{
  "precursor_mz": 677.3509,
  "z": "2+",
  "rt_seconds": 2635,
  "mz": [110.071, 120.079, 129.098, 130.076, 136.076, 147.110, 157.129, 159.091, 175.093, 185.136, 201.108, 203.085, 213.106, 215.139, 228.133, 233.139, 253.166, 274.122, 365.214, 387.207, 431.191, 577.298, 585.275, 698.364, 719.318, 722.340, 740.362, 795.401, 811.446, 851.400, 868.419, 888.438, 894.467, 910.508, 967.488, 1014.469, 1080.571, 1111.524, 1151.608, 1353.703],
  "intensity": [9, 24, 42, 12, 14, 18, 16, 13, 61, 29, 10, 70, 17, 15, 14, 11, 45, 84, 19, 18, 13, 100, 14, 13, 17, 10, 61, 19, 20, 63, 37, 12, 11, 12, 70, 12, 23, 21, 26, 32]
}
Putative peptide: AMALVQYPDFAK (0.99)
PTMs: none; Elemental formula: C63H96N14O17S; Share of listed intensity explained: 63%; Bond coverage: 8 of 11; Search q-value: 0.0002; Termini: one end was not made by the enzyme; Residues the ladder does not order: A1-M2, P8-D9, F10-A11
Marked peaks:
577.298  y5+
274.122  b3+
967.488  y8+
203.085  b2+
851.400  y7-NH3+
175.093  a2+
740.362  y6+
868.419  y7+
1151.608  y10+
120.079  immonium F
1080.571  y9+
365.214  y3+
387.207  b4+
147.110  y1+
136.076  immonium Y
228.133  int. VQ
431.191  int. PDFA

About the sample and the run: Protease for the digest: trypsin.